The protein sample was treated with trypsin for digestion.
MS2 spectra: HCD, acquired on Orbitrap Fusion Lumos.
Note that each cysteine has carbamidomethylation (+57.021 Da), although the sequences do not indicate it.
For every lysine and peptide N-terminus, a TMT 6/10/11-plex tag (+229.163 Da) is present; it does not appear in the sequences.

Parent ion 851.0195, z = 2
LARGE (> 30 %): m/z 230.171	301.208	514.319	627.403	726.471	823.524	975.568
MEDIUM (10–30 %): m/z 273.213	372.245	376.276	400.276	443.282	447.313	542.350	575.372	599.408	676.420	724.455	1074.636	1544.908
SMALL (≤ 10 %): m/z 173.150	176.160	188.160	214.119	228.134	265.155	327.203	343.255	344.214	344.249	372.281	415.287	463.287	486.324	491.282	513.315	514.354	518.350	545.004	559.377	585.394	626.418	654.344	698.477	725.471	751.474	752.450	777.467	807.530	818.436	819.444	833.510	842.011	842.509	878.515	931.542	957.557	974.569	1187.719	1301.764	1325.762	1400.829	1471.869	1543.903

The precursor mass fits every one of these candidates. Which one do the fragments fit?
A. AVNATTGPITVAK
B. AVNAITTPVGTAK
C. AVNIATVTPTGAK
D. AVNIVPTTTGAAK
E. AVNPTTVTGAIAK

Option D. The number of matched b and y ions is 9 for A, 9 for B, 11 for C, 19 for D and 9 for E.

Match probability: 99%
What each peak is: 214.119 -> internal VN | 228.134 -> internal NI | 230.171 -> whole tag | 273.213 -> a1 | 301.208 -> b1 | 327.203 -> internal VNI | 372.281 -> a2 | 376.276 -> y1 | 400.276 -> b2 | 447.313 -> y2 | 486.324 -> a3 | 514.319 -> b3 | 518.350 -> y3 | 575.372 -> y4 | 599.408 -> a4 | 627.403 -> b4 | 676.420 -> y5 | 698.477 -> a5 | 726.471 -> b5 | 777.467 -> y6 | 823.524 -> b6 | 842.011 -> parent-H2O++ | 842.509 -> parent-NH3++ | 878.515 -> y7 | 957.557 -> y8-H2O | 975.568 -> y8 | 1074.636 -> y9 | 1187.719 -> y10 | 1301.764 -> y11 | 1325.762 -> b12 | 1400.829 -> y12